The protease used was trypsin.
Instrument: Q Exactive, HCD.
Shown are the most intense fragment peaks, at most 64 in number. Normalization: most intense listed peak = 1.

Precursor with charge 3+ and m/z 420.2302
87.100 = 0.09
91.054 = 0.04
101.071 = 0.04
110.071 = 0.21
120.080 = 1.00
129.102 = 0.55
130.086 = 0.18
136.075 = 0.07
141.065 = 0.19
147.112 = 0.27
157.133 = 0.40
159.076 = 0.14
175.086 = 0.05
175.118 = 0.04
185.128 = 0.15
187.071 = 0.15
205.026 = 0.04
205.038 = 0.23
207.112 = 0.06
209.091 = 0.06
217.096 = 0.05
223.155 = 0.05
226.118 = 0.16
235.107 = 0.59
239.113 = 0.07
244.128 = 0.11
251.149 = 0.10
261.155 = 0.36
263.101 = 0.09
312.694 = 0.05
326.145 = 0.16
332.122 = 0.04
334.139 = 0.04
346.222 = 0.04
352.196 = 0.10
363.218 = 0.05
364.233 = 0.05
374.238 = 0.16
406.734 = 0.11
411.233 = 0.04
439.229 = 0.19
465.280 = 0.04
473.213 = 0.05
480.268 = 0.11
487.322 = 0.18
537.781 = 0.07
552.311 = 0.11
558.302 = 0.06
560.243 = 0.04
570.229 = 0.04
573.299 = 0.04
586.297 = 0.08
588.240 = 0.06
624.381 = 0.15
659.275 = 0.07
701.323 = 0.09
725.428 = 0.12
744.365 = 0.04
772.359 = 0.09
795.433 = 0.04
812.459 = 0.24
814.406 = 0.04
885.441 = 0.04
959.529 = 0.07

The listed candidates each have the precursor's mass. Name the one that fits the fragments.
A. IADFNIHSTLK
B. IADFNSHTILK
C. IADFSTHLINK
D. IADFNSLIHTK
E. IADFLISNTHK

Choice C (IADFSTHLINK). A count of matched b and y ions gives 8 for A, 8 for B, 17 for C, 8 for D and 9 for E.

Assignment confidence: 0.99
Annotated peaks: Imm-H 110.071; Imm-F 120.080; y1-H2O 129.102; y1-NH3 130.086; y1 147.112; a2 157.133; internal AD-CO 159.076; b2 185.128; internal AD 187.071; internal FS-CO 207.112; internal FS-H2O 217.096; internal HL-CO 223.155; internal FS 235.107; internal TH 239.113; y2-NH3 244.128; internal HL 251.149; y2 261.155; internal DF 263.101; y5++ 312.694; internal STH 326.145; internal ADF 334.139; internal THL 352.196; y6++ 363.218; internal HLI 364.233; y3 374.238; y7++ 406.734; internal STHL 439.229; internal THLI 465.280; internal FSTH 473.213; y8++ 480.268; y4 487.322; y9++ 537.781; y10++ 573.299; y5 624.381; y6 725.428; a7 744.365; b7 772.359; y7-NH3 795.433; y7 812.459; b8 885.441; y8 959.529